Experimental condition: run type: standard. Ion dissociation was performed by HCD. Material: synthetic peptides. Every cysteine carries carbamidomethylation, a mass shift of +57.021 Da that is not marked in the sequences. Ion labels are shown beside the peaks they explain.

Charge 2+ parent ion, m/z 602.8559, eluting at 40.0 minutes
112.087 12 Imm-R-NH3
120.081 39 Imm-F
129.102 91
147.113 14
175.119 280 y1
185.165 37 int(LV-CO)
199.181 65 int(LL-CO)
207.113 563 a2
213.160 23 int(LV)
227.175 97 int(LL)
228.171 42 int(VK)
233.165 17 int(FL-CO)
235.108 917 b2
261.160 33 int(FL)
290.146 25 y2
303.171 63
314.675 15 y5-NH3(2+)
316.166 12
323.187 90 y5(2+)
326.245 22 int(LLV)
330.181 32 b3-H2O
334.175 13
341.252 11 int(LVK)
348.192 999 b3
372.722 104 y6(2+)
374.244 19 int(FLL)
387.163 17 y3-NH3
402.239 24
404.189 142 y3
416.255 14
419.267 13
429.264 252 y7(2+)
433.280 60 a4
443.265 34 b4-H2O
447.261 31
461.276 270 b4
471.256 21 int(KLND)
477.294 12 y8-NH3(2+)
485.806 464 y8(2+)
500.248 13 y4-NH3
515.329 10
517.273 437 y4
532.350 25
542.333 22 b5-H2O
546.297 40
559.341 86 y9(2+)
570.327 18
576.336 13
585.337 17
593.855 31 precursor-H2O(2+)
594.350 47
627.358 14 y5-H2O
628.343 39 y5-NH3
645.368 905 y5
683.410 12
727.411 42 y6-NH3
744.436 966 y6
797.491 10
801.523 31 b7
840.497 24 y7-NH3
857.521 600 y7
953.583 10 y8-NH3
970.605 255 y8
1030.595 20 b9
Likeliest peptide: SFLLVKLNDR - 0.99
PTMs: none
Chemical formula: C55H93N15O15
Share of listed intensity explained: 95%